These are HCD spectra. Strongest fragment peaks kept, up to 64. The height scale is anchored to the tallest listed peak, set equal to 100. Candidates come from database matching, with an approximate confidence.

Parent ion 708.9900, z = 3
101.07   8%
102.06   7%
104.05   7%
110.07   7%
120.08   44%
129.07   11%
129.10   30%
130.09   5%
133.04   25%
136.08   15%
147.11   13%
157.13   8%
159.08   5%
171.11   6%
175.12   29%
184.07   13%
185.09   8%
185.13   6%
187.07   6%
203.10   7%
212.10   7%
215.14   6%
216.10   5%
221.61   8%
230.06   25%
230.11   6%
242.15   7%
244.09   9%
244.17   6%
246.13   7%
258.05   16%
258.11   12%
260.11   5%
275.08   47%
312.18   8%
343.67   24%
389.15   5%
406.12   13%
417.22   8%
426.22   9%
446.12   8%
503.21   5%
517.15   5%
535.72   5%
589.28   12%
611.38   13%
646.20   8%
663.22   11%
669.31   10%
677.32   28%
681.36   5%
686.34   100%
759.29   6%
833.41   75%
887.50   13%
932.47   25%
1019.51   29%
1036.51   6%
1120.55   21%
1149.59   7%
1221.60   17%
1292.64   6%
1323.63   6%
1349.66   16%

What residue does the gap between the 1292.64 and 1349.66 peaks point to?
Between the peaks lies a gap of 57.02, matching glycine (G), for which the residue mass is 57.02.

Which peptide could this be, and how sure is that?
C(cam)NMGAEIGATTSVFPYNHR
Probability correct: 99%
Could also be: -

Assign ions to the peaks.
internal GA-CO	101.07
immonium E	102.06
immonium M	104.05
immonium H	110.07
immonium F	120.08
internal GA	129.07
a1	133.04
immonium Y	136.08
internal IG	171.11
y1	175.12
internal TT-H2O	185.09
internal TT	203.10
internal GAT-H2O	212.10
internal GAT	230.11
internal IGA	242.15
b2-NH3	258.05
internal GAE	258.11
internal MGA	260.11
b2	275.08
y2	312.18
y5²⁺	343.67
internal MGAE	389.15
b3	406.12
y3	426.22
b4-NH3	446.12
b5-NH3	517.15
y4	589.28
b6-NH3	646.20
b6	663.22
y5-NH3	669.31
y5	686.34
b7-NH3	759.29
y6	833.41
y7	932.47
y8	1019.51
y9	1120.55
y10	1221.60
y11	1292.64
y12	1349.66

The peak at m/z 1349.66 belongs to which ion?
The identity of the m/z 1349.66 peak is y12: the last 12 residues (GATTSVFPYNHR), charge 1+.

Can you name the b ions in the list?
b2, b3 and b6.

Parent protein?
Aconitate hydratase, mitochondrial (ACO2, Q99798), residues 284 to 302.